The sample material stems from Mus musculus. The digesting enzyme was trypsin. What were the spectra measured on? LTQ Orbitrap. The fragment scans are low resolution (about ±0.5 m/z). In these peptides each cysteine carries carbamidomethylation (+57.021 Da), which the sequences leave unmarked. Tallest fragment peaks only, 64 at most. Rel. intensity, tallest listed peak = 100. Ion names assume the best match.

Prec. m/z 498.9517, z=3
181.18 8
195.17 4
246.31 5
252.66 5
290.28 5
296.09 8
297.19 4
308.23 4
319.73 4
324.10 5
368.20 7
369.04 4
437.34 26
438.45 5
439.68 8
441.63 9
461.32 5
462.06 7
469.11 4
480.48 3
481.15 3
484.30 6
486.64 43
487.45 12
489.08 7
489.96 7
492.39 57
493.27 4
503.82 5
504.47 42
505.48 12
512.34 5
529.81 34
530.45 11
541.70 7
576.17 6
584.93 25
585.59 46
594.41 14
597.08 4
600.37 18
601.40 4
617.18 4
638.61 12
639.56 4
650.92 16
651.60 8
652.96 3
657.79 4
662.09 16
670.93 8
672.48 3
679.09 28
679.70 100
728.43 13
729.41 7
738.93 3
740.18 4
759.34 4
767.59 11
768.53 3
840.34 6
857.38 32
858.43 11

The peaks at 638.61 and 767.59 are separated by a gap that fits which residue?
The difference is 128.98, which corresponds to glutamate (E), residue mass 129.04.

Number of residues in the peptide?
A total of 12 residues.

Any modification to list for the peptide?
Affirmative: a heavy SILAC label on K8 and a heavy SILAC label on R12.

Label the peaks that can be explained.
181.18 is y1 | 195.17 is b2 | 290.28 is b3-18 | 308.23 is b3 | 437.34 is b4 | 438.45 is b4 M+1 | 504.47 is y4 | 505.48 is y4 M+1 | 529.81 is y8^2 | 585.59 is y9-18^2 | 594.41 is y9^2 | 600.37 is b5 | 638.61 is y5 | 639.56 is y5 M+1 | 650.92 is y10^2 | 679.70 is y11^2 | 728.43 is b6 | 729.41 is b6 M+1 | 767.59 is y6 | 768.53 is y6 M+1 | 857.38 is b7 | 858.43 is b7 M+1

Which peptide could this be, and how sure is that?
HGIEYQEK[+6.0201]PLLR[+6.0201]
Match confidence: near certain

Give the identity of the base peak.
You are looking at y11^2 at m/z 679.70, which corresponds to the last 11 residues (GIEYQEKPLLR), charge 2+.

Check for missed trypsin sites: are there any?
Missed sites: 0.